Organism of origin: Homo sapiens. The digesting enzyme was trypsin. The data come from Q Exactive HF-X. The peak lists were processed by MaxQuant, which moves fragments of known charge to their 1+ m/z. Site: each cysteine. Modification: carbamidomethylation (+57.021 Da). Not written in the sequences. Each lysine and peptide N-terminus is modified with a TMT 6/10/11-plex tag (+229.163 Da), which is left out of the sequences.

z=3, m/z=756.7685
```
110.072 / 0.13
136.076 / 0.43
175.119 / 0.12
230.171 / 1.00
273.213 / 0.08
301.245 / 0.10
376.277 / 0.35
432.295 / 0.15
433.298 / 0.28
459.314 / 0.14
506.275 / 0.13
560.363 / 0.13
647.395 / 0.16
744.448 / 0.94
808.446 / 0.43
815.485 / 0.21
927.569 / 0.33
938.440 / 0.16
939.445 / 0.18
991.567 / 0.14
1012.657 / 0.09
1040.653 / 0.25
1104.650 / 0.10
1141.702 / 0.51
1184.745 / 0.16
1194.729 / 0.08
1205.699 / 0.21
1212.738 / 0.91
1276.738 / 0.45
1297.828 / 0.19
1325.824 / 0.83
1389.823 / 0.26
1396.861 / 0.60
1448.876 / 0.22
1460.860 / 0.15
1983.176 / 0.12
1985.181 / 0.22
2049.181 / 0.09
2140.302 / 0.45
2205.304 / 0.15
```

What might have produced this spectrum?
M[Oxidation]QKEITALAPSTM[Oxidation]K
Reliability: 99%

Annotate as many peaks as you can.
230.171 tag ion
744.448 y5-CH4SO+
1212.738 b7-CH4SO+
1325.824 b8-CH4SO+
1396.861 b9-CH4SO+
1141.702 b6-CH4SO+
1276.738 b7+
808.446 y5+
376.277 y1+
927.569 b4-CH4SO+
1389.823 b8+
1040.653 b5-CH4SO+
815.485 y6-CH4SO+
1205.699 b6+
647.395 y4-CH4SO+
1460.860 b9+
459.314 y2-CH4SO+
991.567 b4+
560.363 y3-CH4SO+
1104.650 b5+

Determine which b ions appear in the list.
b4, b5, b6, b7, b8 and b9.

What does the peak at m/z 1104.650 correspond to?
Peak at m/z 1104.650, assigned b5+: the first 5 residues (MQKEI), charge 1+.